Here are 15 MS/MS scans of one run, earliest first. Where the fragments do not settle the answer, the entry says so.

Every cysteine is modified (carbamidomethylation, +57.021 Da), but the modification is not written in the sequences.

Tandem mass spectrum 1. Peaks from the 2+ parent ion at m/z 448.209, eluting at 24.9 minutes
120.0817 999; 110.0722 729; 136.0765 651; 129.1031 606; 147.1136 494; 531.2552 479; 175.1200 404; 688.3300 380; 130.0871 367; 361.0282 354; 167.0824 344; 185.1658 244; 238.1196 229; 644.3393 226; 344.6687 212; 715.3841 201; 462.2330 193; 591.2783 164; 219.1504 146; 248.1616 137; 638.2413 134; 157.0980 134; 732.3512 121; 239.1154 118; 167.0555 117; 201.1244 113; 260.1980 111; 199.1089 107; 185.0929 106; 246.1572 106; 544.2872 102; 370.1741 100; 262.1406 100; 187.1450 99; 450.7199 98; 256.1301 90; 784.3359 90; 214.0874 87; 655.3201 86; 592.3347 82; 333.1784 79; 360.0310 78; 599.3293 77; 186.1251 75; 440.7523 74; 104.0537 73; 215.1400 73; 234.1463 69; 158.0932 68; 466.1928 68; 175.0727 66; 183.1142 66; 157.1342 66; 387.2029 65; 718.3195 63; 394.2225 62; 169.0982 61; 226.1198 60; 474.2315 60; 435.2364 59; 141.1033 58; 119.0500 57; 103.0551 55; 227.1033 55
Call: LDVCM[Oxidation]GGK
Chance of being right: 60%
Could also be: something unlisted (40%)
Measured neutral mass: 894.403 Da
Interpreted peaks: y1 147.1136, y1-H2O 129.1031, y1-NH3 130.0871, y2-H2O 186.1251, y7-CH4SO 718.3195, a2 201.1244, immonium M 104.0537

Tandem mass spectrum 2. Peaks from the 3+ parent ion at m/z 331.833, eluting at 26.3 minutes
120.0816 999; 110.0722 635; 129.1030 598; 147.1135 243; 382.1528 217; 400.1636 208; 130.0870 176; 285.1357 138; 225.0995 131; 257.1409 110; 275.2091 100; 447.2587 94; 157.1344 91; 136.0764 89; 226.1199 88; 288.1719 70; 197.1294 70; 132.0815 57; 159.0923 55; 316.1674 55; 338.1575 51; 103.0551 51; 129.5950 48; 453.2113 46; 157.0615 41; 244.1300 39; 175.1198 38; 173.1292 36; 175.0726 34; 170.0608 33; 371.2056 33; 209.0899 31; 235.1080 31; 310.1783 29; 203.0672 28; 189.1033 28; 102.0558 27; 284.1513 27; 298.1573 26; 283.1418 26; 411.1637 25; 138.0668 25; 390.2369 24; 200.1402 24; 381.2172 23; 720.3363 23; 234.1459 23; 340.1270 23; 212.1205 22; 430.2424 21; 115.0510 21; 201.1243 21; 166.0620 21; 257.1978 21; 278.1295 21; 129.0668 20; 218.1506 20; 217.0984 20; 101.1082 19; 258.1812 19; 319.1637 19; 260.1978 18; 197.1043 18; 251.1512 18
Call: HFDFGDKK
Chance of being right: 99%
Modifications: none | Formula: C46H64N12O13 | Intensity explained: 68% | From protein: Glycerol-3-phosphate dehydrogenase (GUT2, A0A1D8PMP1) | Protein's organism: Candida albicans | Measured neutral mass: 992.477 Da
Interpreted peaks: y1 147.1135, y2 275.2091, y3 390.2369, y4 447.2587, b2 285.1357, b3 400.1636, y1-H2O 129.1030, y1-NH3 130.0870, y2-H2O 257.1978, y2-NH3 258.1812, y2-NH3++ 129.5950, b3-H2O 382.1528, a2 257.1409, internal DK 244.1300, immonium K 101.1082, immonium H 110.0722, immonium F 120.0816

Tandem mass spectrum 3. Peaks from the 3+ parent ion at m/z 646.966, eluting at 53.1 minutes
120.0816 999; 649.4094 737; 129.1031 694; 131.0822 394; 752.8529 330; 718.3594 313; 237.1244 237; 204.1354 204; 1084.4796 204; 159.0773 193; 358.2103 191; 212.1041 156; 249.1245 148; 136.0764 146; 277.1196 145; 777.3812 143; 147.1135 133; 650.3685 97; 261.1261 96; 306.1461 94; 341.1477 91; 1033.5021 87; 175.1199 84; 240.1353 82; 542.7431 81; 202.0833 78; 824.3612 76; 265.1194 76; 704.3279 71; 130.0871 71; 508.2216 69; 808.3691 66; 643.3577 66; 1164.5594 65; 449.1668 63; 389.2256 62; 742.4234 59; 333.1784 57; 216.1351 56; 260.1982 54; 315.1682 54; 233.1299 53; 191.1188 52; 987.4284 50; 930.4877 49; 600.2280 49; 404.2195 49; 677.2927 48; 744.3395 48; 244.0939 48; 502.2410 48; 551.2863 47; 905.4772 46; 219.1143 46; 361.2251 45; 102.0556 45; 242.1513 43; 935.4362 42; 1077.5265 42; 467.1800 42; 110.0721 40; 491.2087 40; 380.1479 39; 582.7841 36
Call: SAFEPNESGDKPEFAEGK
Chance of being right: 99%
Modifications: none | Formula: C84H123N21O32 | Intensity explained: 50% | From protein: Uridylate kinase (URA6, Q59KZ3) | Protein's organism: Candida albicans | Measured neutral mass: 1937.876 Da
Interpreted peaks: y1 147.1135, y2 204.1354, y3 333.1784, y4 404.2195, y5 551.2863, y7 777.3812, y8 905.4772, y10 1077.5265, y11 1164.5594, y11++ 582.7841, y13++ 704.3279, y14++ 752.8529, b2 159.0773, b3 306.1461, y1-H2O 129.1031, y1-NH3 130.0871, y3-H2O 315.1682, y9-NH3++ 502.2410, y14-NH3++ 744.3395, y15-H2O++ 808.3691, a2 131.0822, internal EPN 341.1477, internal PNESGD 600.2280, immonium E 102.0556, immonium F 120.0816

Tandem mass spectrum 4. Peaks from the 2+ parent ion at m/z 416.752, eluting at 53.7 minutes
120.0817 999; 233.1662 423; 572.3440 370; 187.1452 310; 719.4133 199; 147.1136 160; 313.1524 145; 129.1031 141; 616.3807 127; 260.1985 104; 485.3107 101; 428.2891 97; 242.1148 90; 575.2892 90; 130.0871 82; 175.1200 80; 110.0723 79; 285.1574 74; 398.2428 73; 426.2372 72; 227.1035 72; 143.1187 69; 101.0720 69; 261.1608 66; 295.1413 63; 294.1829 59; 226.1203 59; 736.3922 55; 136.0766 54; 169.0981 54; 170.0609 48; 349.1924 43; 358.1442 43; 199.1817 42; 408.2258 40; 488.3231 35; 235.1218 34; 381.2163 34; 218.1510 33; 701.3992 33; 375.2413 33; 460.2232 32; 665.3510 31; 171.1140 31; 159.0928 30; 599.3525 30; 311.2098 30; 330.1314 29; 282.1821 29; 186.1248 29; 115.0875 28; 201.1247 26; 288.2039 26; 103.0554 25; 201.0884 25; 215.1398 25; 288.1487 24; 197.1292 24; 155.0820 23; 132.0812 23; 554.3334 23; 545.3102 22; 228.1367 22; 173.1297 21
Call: IFSGPALK
Chance of being right: 99%
Modifications: none | Formula: C40H65N9O10 | Intensity explained: 59% | Measured neutral mass: 831.489 Da
Interpreted peaks: y1 147.1136, y2 260.1985, y4 428.2891, y5 485.3107, y6 572.3440, y7 719.4133, b2 261.1608, y1-H2O 129.1031, y1-NH3 130.0871, y6-H2O 554.3334, y7-H2O 701.3992, a2 233.1662, internal GP 155.0820, internal PA 169.0981, internal GPA 226.1203, internal SGP 242.1148, internal PAL 282.1821, internal SGPA 313.1524, immonium F 120.0817

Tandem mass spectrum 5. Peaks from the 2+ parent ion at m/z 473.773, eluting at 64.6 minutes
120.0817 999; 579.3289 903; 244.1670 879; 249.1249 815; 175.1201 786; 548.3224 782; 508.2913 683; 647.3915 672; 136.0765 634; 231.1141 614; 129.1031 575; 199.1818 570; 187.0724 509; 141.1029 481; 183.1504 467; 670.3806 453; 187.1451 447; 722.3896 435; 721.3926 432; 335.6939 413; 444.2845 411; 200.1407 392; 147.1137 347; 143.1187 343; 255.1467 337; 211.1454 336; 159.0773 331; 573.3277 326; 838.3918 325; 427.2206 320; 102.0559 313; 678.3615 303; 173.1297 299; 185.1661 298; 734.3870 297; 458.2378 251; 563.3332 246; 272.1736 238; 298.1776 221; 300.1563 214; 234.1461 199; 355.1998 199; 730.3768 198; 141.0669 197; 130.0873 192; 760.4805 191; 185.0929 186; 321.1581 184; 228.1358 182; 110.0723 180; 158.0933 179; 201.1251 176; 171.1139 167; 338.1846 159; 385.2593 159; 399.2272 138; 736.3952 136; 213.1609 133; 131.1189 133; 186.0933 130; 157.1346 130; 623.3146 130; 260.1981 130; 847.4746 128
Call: GEIVYIPR
Chance of being right: 99%
Modifications: none | Formula: C44H71N11O12 | Intensity explained: 24% | From protein: Uncharacterized protein (CAALFM_C102490CA, Q5AIB5) | Protein's organism: Candida albicans | Measured neutral mass: 945.531 Da
Interpreted peaks: y1 175.1201, y2 272.1736, y3 385.2593, y4 548.3224, y5 647.3915, y6 760.4805, b2 187.0724, b3 300.1563, b4 399.2272, y1-NH3 158.0933, y2-NH3 255.1467, a2 159.0773, immonium E 102.0559, immonium Y 136.0765

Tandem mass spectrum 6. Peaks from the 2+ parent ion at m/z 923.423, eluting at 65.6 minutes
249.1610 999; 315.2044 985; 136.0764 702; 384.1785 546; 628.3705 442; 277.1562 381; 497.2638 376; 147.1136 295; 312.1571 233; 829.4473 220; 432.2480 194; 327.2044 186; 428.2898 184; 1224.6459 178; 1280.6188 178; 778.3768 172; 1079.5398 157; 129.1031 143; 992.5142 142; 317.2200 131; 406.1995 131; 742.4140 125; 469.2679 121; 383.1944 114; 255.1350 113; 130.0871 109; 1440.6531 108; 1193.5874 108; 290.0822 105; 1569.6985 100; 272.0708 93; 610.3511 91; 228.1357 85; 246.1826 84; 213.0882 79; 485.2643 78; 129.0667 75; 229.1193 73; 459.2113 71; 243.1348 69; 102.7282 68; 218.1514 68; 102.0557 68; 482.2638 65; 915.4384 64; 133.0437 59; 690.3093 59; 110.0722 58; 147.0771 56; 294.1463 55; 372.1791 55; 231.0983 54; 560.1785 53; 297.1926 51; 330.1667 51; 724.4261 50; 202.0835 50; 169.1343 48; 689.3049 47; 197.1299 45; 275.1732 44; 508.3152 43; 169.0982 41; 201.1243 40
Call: YIECSNSYSNPVDAVK
Chance of being right: 99%
Modifications: only the fixed ones | Formula: C79H120N20O29S | Intensity explained: 57% | From protein: COX assembly mitochondrial protein (CAALFM_C201720CA, Q5ALU3) | Protein's organism: Candida albicans | Measured neutral mass: 1844.831 Da
Interpreted peaks: y1 147.1136, y2 246.1826, y3 317.2200, y4 432.2480, y6 628.3705, y7 742.4140, y8 829.4473, y9 992.5142, y10 1079.5398, y11 1193.5874, y12 1280.6188, y13 1440.6531, y14 1569.6985, b2 277.1562, b3 406.1995, y1-H2O 129.1031, y1-NH3 130.0871, a2 249.1610, internal PV-CO 169.1343, internal PV 197.1299, internal SN 202.0835, internal IE 243.1348, internal EC-H2O 272.0708, internal EC 290.0822, internal PVD 312.1571, internal PVDA 383.1944, internal PVDAV 482.2638, immonium E 102.0557, immonium C(cam) 133.0437, immonium Y 136.0764

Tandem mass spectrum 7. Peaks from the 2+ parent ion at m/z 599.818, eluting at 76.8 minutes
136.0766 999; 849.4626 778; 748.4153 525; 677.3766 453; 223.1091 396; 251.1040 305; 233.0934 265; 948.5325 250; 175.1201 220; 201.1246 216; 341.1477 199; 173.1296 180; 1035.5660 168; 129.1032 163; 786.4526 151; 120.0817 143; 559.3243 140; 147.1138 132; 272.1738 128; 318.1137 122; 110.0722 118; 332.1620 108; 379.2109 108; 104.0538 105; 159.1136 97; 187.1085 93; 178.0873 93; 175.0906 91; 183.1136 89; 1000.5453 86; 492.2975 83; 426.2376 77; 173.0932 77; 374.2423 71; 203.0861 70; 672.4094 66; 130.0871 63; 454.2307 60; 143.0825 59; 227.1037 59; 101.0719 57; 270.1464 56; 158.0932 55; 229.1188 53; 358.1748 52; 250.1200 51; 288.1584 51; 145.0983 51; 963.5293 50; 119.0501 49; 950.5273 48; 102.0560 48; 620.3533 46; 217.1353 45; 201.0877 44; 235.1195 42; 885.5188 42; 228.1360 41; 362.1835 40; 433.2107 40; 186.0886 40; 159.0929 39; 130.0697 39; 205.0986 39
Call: YSVTAGQLGFR
Chance of being right: 99%
Modifications: none | Formula: C54H83N15O16 | Intensity explained: 70% | From protein: Small ribosomal subunit protein uS11m (CAALFM_C601980CA, A0A1D8PPR6) | Protein's organism: Candida albicans | Measured neutral mass: 1197.621 Da
Interpreted peaks: y1 175.1201, y3 379.2109, y4 492.2975, y5 620.3533, y6 677.3766, y7 748.4153, y8 849.4626, y9 948.5325, y10 1035.5660, b2 251.1040, y1-NH3 158.0932, y3-NH3 362.1835, b2-H2O 233.0934, b3-H2O 332.1620, b4-H2O 433.2107, a2 223.1091, internal TA-CO 145.0983, internal SV-CO 159.1136, internal TA 173.0932, internal VT-CO 173.1296, internal VT-H2O 183.1136, internal GQ 186.0886, internal SV 187.1085, internal VT 201.1246, internal GF 205.0986, internal SVT-H2O 270.1464, internal SVT 288.1584, internal TAGQ 358.1748, immonium Q 101.0719, immonium F 120.0817, immonium Y 136.0766

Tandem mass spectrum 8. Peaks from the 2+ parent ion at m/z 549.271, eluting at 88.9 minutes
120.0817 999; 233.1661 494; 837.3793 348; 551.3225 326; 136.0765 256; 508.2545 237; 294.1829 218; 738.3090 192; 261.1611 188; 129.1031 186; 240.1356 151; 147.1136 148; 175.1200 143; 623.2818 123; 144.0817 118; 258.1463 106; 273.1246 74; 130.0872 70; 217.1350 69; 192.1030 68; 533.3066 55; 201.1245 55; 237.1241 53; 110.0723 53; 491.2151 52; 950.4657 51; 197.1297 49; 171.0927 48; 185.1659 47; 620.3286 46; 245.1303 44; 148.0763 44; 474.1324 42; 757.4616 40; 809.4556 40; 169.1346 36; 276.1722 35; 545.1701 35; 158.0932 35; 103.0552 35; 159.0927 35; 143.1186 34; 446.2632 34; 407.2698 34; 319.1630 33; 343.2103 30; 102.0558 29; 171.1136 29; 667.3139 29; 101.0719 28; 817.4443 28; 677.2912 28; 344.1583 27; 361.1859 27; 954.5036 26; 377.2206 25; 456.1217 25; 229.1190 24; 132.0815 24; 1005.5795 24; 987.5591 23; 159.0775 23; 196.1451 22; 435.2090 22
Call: FLVDDFGER
Chance of being right: 99%
Modifications: none | Formula: C50H72N12O16 | Intensity explained: 48% | From protein: Mitochondrial import inner membrane translocase subunit TIM54 (TIM54, P48990) | Protein's organism: Candida albicans | Measured neutral mass: 1096.527 Da
Interpreted peaks: y1 175.1200, y3 361.1859, y4 508.2545, y5 623.2818, y6 738.3090, y7 837.3793, y8 950.4657, b2 261.1611, y1-NH3 158.0932, y3-NH3 344.1583, a2 233.1661, immonium E 102.0558, immonium F 120.0817

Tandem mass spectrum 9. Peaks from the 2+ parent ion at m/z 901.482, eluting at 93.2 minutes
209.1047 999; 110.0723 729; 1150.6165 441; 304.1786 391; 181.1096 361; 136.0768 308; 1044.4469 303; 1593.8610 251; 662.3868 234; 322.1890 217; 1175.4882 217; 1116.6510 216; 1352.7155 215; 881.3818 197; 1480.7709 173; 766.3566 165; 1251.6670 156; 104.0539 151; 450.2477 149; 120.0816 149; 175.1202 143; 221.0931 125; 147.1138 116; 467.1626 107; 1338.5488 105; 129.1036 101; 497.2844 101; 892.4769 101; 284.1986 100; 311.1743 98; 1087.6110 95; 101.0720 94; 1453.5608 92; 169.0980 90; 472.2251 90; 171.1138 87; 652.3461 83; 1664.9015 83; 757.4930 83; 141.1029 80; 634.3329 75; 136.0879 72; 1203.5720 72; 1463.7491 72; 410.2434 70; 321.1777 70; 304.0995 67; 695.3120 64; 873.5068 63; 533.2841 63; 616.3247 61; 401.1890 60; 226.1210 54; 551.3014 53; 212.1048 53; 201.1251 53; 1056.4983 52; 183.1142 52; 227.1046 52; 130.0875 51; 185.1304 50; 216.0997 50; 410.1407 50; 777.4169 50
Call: HALQTTPLYDSLLSSR
Chance of being right: 99%
Modifications: none | Formula: C79H128N22O26 | Intensity explained: 59% | From protein: Phm7p (PHM7, A0A1D8PI19) | Protein's organism: Candida albicans | Measured neutral mass: 1800.949 Da
Interpreted peaks: y1 175.1202, y6 662.3868, y7 777.4169, y10 1150.6165, y11 1251.6670, y12 1352.7155, y13 1480.7709, y14 1593.8610, y15 1664.9015, b2 209.1047, b3 322.1890, b4 450.2477, b5 551.3014, b6 652.3461, y13-NH3 1463.7491, b3-H2O 304.1786, b5-H2O 533.2841, b6-H2O 634.3329, a2 181.1096, p-H2O++ 892.4769, internal SL-H2O 183.1142, internal AL 185.1304, internal SL 201.1251, immonium Q 101.0720, immonium H 110.0723, immonium Y 136.0768

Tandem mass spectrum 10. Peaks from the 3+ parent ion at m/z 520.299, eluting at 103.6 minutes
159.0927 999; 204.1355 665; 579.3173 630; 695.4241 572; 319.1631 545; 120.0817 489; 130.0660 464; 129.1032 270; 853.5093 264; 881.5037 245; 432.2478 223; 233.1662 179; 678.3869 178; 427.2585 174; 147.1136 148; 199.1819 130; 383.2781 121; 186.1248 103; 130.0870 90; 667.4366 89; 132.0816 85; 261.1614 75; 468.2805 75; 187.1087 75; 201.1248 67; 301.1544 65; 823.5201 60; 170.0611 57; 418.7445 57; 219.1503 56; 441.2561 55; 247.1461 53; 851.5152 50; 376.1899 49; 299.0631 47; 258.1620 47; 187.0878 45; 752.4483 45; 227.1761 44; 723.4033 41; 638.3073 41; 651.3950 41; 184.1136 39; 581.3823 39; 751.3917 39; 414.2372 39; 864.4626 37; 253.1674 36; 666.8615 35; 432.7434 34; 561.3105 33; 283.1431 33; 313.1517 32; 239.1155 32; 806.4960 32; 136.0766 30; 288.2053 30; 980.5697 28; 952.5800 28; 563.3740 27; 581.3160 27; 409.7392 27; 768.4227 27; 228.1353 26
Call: ILRPTNWVFLDGK
Chance of being right: 99%
Modifications: none | Formula: C74H115N19O18 | Intensity explained: 79% | From protein: C-22 sterol desaturase ERG5 (ERG5, G1UB11) | Protein's organism: Candida albicans | Measured neutral mass: 1557.875 Da
Interpreted peaks: y1 147.1136, y2 204.1355, y3 319.1631, y4 432.2478, y5 579.3173, y6 678.3869, y7 864.4626, y11++ 666.8615, y12++ 723.4033, b2 227.1761, b3 383.2781, b5 581.3823, b6 695.4241, b7 881.5037, b7++ 441.2561, b8 980.5697, y1-H2O 129.1032, y1-NH3 130.0870, y2-H2O 186.1248, y2-NH3 187.1087, y3-H2O 301.1544, y4-H2O 414.2372, y5-H2O 561.3105, b5-H2O 563.3740, b7-NH3++ 432.7434, a2 199.1819, a7 853.5093, a8 952.5800, internal VF-CO 219.1503, internal FL-CO 233.1662, internal VF 247.1461, internal FL 261.1614, internal PTN 313.1517, internal FLD 376.1899, immonium F 120.0817, immonium W 159.0927

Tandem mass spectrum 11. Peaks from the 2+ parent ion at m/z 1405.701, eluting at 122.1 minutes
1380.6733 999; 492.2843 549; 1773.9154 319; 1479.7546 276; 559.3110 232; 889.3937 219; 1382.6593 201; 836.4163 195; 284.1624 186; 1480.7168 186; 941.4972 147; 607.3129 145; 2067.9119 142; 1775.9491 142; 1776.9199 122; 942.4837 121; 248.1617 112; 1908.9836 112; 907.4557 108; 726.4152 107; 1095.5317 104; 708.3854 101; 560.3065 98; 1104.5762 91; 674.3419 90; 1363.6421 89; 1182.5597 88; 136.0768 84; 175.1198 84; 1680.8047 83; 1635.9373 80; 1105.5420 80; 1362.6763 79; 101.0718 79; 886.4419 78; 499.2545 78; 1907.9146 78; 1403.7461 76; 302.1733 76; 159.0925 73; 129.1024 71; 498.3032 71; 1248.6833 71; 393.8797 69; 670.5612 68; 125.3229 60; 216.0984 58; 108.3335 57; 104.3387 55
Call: STLINTLCGGNSIVPTSSTATQDPFTK
Chance of being right: 90%
Modifications: only the fixed ones | Formula: C119H196N32O44S | Intensity explained: 52% | From protein: Septin CDC11 (CDC11, G1UB61) | Protein's organism: Candida albicans | Measured neutral mass: 2809.387 Da
Interpreted peaks: y2 248.1617, y4 492.2843, y5 607.3129, y7 836.4163, y8 907.4557, y10 1095.5317, y11 1182.5597, y13 1380.6733, y14 1479.7546, y19 1907.9146, b3 302.1733, y1-H2O 129.1024, y13-H2O 1362.6763, y13-NH3 1363.6421, b3-H2O 284.1624, b7-NH3 726.4152, b8-NH3 886.4419, b9-H2O 942.4837, internal NT 216.0984, immonium Q 101.0718

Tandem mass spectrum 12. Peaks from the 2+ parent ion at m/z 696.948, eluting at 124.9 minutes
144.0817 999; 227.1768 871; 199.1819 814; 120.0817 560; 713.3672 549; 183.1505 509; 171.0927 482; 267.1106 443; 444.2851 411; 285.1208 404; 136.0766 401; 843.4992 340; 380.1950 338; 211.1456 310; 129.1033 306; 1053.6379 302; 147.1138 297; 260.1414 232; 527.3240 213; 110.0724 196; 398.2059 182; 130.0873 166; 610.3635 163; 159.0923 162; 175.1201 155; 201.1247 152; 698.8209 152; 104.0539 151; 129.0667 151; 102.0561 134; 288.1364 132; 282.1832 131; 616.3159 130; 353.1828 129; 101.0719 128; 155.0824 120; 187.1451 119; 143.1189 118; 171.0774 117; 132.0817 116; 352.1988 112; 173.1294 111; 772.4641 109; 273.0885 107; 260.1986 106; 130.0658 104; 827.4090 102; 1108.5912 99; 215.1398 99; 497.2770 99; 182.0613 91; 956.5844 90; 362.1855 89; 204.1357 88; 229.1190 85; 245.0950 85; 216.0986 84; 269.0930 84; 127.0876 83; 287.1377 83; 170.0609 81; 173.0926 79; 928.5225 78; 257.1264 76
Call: IILPIATNIPSIK
Chance of being right: 99%
Modifications: none | Formula: C66H117N15O17 | Intensity explained: 32% | From protein: Exocyst subunit (SEC10, A0A1D8PMS7) | Protein's organism: Candida albicans | Measured neutral mass: 1391.881 Da
Interpreted peaks: y1 147.1138, y2 260.1986, y4 444.2851, y7 772.4641, y8 843.4992, y9 956.5844, y10 1053.6379, y10++ 527.3240, b2 227.1768, y1-H2O 129.1033, y1-NH3 130.0873, a2 199.1819, internal PIA 282.1832, internal ATN 287.1377, internal PIATN 497.2770, internal PIATNI 610.3635

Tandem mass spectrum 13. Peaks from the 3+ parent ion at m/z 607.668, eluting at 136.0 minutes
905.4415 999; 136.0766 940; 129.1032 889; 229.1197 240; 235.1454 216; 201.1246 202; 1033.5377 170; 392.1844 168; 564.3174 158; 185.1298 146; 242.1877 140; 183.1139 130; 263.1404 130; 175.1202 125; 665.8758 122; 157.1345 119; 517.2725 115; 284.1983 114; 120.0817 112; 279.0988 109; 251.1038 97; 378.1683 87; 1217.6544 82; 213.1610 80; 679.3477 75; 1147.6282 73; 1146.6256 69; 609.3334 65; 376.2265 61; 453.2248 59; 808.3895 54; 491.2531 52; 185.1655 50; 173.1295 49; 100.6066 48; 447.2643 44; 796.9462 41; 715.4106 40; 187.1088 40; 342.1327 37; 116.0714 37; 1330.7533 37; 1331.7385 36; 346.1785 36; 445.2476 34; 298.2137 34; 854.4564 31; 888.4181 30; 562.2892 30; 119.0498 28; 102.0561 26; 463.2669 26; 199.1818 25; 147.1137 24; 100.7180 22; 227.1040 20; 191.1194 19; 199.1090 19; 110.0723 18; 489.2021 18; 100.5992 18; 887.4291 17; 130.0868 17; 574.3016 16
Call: LDYVLALKPEDFLER
Chance of being right: 99%
Modifications: none | Formula: C85H133N19O25 | Intensity explained: 78% | From protein: Small ribosomal subunit protein uS4 (RPS9B, A0A1D8PGY8) | Protein's organism: Candida albicans | Measured neutral mass: 1819.982 Da
Interpreted peaks: y1 175.1202, y4 564.3174, y5 679.3477, y6 808.3895, y7 905.4415, y7++ 453.2248, y8 1033.5377, y8++ 517.2725, y9 1146.6256, y10 1217.6544, y10++ 609.3334, y11 1330.7533, y11++ 665.8758, y12++ 715.4106, y13++ 796.9462, y14++ 854.4564, b2 229.1197, b3 392.1844, b4 491.2531, y7-H2O 887.4291, y7-NH3 888.4181, a2 201.1246, internal LA-CO 157.1345, internal LA 185.1298, internal VL-CO 185.1655, internal PE-CO 199.1090, internal VL 213.1610, internal PE 227.1040, internal YV-CO 235.1454, internal LK 242.1877, internal DY-CO 251.1038, internal YV 263.1404, internal DY 279.0988, internal VLA 284.1983, internal LAL 298.2137, internal PED 342.1327, internal YVL 376.2265, internal DYV 378.1683, internal YVLA 447.2643, internal PEDF 489.2021, immonium E 102.0561, immonium F 120.0817, immonium Y 136.0766, y9 iso1 1147.6282

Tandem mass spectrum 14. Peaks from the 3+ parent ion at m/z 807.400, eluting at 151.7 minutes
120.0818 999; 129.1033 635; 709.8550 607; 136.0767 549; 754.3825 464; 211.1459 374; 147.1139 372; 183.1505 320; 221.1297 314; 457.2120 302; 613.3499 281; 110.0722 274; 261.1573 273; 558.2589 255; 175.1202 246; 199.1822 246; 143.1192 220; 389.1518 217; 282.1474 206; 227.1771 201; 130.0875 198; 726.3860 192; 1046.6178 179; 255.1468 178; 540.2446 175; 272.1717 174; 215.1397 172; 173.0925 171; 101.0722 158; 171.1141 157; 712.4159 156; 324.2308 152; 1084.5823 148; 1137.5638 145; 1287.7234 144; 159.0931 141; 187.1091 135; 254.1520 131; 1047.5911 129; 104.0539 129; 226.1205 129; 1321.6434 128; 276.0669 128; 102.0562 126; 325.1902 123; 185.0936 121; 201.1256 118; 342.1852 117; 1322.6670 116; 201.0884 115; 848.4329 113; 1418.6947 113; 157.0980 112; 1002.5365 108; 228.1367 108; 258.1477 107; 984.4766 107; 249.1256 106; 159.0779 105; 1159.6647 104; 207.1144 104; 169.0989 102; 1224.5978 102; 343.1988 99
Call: TFPPFDTPVPPSPFENEFLNK
Chance of being right: 90%
Modifications: none | Formula: C116H162N24O33 | Intensity explained: 38% | From protein: Elongation of fatty acids protein (CAALFM_C305280CA, Q5AN96) | Protein's organism: Candida albicans | Measured neutral mass: 2419.178 Da
Interpreted peaks: y1 147.1139, y2 261.1573, y9 1137.5638, y10 1224.5978, y11 1321.6434, y12 1418.6947, y12++ 709.8550, b2 249.1256, y1-H2O 129.1033, y1-NH3 130.0875, a2 221.1297, internal PPS 282.1474, internal FPP 342.1852, internal PPFD 457.2120, internal PPFDT 558.2589, immonium E 102.0562, immonium F 120.0818

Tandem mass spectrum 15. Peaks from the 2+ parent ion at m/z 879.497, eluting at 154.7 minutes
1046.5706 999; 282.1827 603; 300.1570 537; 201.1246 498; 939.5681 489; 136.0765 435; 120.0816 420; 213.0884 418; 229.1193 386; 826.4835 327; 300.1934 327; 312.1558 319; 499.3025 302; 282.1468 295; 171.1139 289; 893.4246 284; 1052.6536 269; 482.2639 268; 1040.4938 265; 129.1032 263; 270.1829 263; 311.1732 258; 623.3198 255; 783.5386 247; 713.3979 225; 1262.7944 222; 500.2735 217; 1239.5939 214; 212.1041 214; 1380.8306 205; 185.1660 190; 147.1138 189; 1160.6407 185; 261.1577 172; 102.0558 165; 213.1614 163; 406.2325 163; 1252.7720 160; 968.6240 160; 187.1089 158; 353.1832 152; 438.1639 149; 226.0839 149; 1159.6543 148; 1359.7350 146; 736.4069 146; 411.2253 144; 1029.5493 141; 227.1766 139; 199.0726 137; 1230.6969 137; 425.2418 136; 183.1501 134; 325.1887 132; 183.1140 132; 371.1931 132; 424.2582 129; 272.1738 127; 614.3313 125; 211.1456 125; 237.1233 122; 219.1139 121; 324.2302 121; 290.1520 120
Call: VSLVEALPNVLNTFNK
Chance of being right: 99%
Modifications: none | Formula: C80H132N20O24 | Intensity explained: 38% | From protein: NADH:ubiquinone reductase (non-electrogenic) (NDE1, Q5AEC9) | Protein's organism: Candida albicans | Measured neutral mass: 1756.979 Da
Interpreted peaks: y1 147.1138, y2 261.1577, y5 623.3198, y6 736.4069, y9 1046.5706, y10 1159.6543, y11 1230.6969, y12 1359.7350, b2 187.1089, b3 300.1934, y1-H2O 129.1032, y9-NH3 1029.5493, b3-H2O 282.1827, internal VEA-H2O 282.1468, internal VEA 300.1570, internal PNV 311.1732, internal LPN 325.1887, internal EALP 411.2253, internal LPNV 424.2582, immonium E 102.0558, immonium F 120.0816

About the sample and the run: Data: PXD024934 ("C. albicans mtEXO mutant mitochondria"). Taxon: Candida albicans. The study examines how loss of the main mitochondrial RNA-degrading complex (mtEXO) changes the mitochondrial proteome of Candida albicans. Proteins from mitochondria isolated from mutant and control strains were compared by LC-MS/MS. Peptides were generated by digestion with trypsin. The spectra come from LTQ Orbitrap Elite, and fragmentation was by HCD.